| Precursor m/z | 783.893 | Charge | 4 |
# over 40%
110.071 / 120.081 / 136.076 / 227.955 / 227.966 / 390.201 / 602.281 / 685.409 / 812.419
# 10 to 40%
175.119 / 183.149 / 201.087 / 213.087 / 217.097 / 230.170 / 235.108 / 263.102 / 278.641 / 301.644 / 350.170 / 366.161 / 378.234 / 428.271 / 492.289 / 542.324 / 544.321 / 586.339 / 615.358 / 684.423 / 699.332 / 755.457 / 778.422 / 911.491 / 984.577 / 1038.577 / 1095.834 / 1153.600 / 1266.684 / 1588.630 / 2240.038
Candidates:
  [TMT6plex]-C[Carbamidomethyl]PDPLVFDVNDPMHLDFIYAAANLR (confident)
PTMs: a TMT 6/10/11-plex tag on the N-terminus and carbamidomethylation on C1 | Share of listed intensity explained: 60% | Source protein: E1 ubiquitin-activating enzyme (Uba1, Q8T0L3) | Position in protein: 883-907 | Species: Drosophila melanogaster | Residues whose order the peaks leave open: P2-D3, F7-H14, F17-I18, A21-L24
Ion assignments: 175.119 [y1 +R], 544.321 [y5], 615.358 [y6 +A], 778.422 [y7 +Y], 1038.577 [y9 +FI], 1153.600 [y10 +D], 1266.684 [y11 +L], 390.201 [b1 +[TMT6plex]-C[Carbamidomethyl]], 602.281 [b3 +PD], 699.332 [b4 +P], 812.419 [b5 +L], 911.491 [b6 +V], 213.087 [internal PD], 235.108 [internal YA], 263.102 [internal FD], 366.161 [internal PMH], 110.071 [imm(H)], 120.081 [imm(F)], 136.076 [imm(Y)], 230.170 [cleaved tag]

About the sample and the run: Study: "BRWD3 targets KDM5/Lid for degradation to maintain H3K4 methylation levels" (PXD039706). The sample comes from Drosophila melanogaster. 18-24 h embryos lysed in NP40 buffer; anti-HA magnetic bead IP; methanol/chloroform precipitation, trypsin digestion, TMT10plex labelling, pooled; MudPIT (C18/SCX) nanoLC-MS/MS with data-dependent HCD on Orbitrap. The sample: material: embryos; time: 18-24 h after egg laying; extract: anti-HA immunoprecipitation; mixed conditions: BRWD3-HA IP and Oregon-R control IP, 3 replicates each. Protease: trypsin. MS/MS on Orbitrap Fusion, fragmentation by HCD.